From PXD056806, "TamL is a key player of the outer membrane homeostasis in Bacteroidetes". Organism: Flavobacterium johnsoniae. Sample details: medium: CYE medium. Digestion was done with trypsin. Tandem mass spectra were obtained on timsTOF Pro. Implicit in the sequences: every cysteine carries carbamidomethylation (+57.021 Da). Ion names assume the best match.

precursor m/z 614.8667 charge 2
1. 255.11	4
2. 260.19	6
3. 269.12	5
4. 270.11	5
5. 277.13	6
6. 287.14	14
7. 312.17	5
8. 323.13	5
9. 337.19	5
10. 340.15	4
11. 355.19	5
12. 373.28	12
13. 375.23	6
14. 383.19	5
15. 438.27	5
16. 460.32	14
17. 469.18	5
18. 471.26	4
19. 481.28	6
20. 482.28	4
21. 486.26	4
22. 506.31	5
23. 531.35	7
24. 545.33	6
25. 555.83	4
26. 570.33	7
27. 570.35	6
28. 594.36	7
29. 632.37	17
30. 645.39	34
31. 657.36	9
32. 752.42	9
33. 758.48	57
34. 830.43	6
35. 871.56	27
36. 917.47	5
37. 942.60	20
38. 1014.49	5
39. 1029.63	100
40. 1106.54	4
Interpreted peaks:
- y2, 260.19
- y3, 373.28
- y4, 460.32
- y5, 531.35
- y6, 645.39
- y7, 758.48
- y8, 871.56
- y9, 942.60
- y10, 1029.63
- b3, 287.14
- b5, 471.26
- y10-H2O(2+), 506.31
- y11-H2O(2+), 570.35
- b3-H2O, 269.12
- b3-NH3, 270.11
Matches:
* AQSALLNASILK 99%
Elemental formula: C54H97N15O17 | Error: +0.1 ppm | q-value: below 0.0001 | Order not shown by the fragments: A1-Q2, L11-K12